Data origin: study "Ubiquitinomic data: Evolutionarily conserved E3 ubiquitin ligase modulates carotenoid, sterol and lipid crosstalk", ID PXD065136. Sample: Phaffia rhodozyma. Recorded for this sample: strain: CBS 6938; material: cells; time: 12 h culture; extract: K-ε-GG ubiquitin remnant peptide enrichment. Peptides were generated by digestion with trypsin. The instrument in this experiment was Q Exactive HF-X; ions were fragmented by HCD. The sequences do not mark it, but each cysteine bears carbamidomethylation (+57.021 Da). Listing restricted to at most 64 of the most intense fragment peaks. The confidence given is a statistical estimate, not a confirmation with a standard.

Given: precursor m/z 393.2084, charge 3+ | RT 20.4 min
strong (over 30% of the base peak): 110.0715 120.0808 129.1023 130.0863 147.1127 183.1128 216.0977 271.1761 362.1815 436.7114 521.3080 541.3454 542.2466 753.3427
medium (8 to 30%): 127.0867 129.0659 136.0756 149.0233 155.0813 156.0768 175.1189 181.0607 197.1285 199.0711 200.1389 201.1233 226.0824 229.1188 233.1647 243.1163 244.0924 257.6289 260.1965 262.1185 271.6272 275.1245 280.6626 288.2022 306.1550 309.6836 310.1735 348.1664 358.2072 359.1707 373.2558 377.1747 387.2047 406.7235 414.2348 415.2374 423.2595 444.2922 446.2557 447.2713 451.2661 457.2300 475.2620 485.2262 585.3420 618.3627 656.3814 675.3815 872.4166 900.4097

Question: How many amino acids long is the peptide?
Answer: It has 11 residues.

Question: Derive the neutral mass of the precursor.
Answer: Mass (neutral) 1176.603 Da, computed as (m/z − 1.00728) × 3.

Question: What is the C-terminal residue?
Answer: Residue: lysine (K).

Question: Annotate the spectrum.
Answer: 147.1127 y1, 260.1965 y2, 521.3080 y5, 618.3627 y6, 309.6836 y6 2+, 675.3815 y7, 406.7235 y8 2+, 229.1188 b2, 129.1023 y1-H2O, 130.0863 y1-NH3, 348.1664 b3-H2O, 485.2262 b4-H2O, 243.1163 b4-H2O 2+, 542.2466 b5-H2O, 271.6272 b5-H2O 2+, 753.3427 b8-H2O, 377.1747 b8-H2O 2+, 900.4097 b9-H2O, 201.1233 a2, 387.2047 p-H2O 3+, 127.0867 internal GP-CO, 155.0813 internal GP, 262.1185 internal GGF, 275.1245 internal HH, 359.1707 internal PGGF, 110.0715 H immonium, 120.0808 F immonium

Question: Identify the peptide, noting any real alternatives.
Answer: EVHHGPGGFIK
Match confidence: 99%

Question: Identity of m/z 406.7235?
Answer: m/z 406.7235 = y8 2+; the last 8 residues (HGPGGFIK), charge 2+.

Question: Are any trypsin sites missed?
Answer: There are none.